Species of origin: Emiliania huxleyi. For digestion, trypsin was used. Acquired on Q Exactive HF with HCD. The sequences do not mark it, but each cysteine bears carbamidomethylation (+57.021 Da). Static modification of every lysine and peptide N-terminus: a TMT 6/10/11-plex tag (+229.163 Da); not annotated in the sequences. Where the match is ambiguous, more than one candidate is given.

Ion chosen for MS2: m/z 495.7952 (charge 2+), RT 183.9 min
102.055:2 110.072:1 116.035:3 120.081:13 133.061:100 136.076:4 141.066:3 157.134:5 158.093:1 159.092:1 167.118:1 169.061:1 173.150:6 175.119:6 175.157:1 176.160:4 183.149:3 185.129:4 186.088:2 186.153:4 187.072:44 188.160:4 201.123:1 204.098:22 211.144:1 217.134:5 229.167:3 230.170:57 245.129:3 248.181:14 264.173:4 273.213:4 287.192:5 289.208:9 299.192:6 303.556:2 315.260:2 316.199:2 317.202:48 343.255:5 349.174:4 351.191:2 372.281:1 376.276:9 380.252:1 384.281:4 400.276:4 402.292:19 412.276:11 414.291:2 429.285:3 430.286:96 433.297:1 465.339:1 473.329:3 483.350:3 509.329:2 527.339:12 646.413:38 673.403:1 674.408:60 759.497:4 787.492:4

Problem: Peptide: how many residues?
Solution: Peptide length = 7 residues.

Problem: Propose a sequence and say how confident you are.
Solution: {"SLPFLAN": "confident, 98%"}

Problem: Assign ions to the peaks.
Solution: 133.061 = y1; 204.098 = y2; 317.202 = b1; 430.286 = b2; 527.339 = b3; 674.408 = b4; 787.492 = b5; 116.035 = y1-NH3; 186.088 = y2-H2O; 187.072 = y2-NH3; 412.276 = b2-H2O; 509.329 = b3-H2O; 289.208 = a1; 402.292 = a2; 646.413 = a4; 759.497 = a5; 157.134 = internal LA-CO; 183.149 = internal LP-CO; 185.129 = internal LA; 211.144 = internal LP; 217.134 = internal PF-CO; 245.129 = internal PF; 120.081 = immonium F; 230.170 = whole tag